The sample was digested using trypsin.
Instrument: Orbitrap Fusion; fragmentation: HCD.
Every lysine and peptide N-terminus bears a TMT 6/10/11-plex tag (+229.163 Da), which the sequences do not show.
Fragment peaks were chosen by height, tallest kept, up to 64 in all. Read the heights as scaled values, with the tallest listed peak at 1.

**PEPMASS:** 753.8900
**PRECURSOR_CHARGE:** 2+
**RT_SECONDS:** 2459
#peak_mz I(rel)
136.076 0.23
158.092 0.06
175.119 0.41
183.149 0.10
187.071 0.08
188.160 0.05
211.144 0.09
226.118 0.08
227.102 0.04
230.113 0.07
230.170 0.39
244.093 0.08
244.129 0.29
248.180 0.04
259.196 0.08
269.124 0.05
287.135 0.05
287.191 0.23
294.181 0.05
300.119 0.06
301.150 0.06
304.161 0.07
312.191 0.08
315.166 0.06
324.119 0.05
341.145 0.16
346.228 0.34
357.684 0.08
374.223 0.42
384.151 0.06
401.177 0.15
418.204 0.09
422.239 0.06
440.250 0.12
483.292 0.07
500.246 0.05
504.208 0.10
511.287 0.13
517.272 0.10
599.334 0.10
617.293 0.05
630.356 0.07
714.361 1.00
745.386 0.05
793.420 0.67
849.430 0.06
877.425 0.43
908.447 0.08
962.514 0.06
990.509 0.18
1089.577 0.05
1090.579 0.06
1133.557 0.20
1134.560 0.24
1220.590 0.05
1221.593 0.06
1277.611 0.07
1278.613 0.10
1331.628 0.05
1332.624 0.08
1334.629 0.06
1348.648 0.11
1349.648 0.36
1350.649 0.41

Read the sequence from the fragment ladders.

In neutral form, the 2+ precursor at m/z 753.8900 has a mass of 1505.765 Da.

y ions read from the C-terminal end; the starting point is water plus a proton (19.018):
y1 175.119: +156.101 = R
y2 304.161: +129.042 = E
y3 418.204: +114.043 = N
y4 517.272: +99.068 = V
y5 630.356: +113.084 = L/I
y6 793.420: +163.064 = Y
y7 908.447: +115.027 = D
y9 1133.557: +225.110 = a gap (could be P + Q, in either order)
y10 1220.590: +87.033 = S
Interval from the last y ion to the full peptide (MH+): 286.18 = G with the terminal +229.16

b ions read from the N-terminal end; the starting point is a proton (1.007):
b1 287.191: +286.184 = G with the terminal +229.16
b2 374.223: +87.032 = S
b4 599.334: +225.111 = a gap (could be P + Q, in either order)
b5 714.361: +115.027 = D
b6 877.425: +163.064 = Y
b7 990.509: +113.084 = L/I
b8 1089.577: +99.068 = V
Final b -> MH+ less water: 399.19 = a gap of unknown composition

Together the steps give GS(225.111 Da)DYLVNER, with each open stretch written as its mass. Read L as L or I.

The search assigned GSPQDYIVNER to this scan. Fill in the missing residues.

The gap of 225.111 is PQ, calculated 225.111.
The whole peptide comes to 1505.768 Da, against 1505.765 measured.

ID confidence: 99%
Peak assignments: 136.076 is immonium Y, 158.092 is y1-NH3, 175.119 is y1, 226.118 is internal PQ, 230.170 is intact tag, 244.093 is internal QD, 259.196 is a1, 287.135 is y2-NH3, 287.191 is b1, 304.161 is y2, 341.145 is internal PQD, 346.228 is a2, 374.223 is b2, 401.177 is y3-NH3, 418.204 is y3, 500.246 is y4-NH3, 504.208 is internal PQDY, 517.272 is y4, 599.334 is b4, 617.293 is internal PQDYI, 630.356 is y5, 714.361 is b5, 793.420 is y6, 849.430 is a6, 877.425 is b6, 908.447 is y7, 962.514 is a7, 990.509 is b7, 1089.577 is b8, 1090.579 is b8 isotope, 1133.557 is y9, 1134.560 is y9 isotope, 1220.590 is y10, 1221.593 is y10 isotope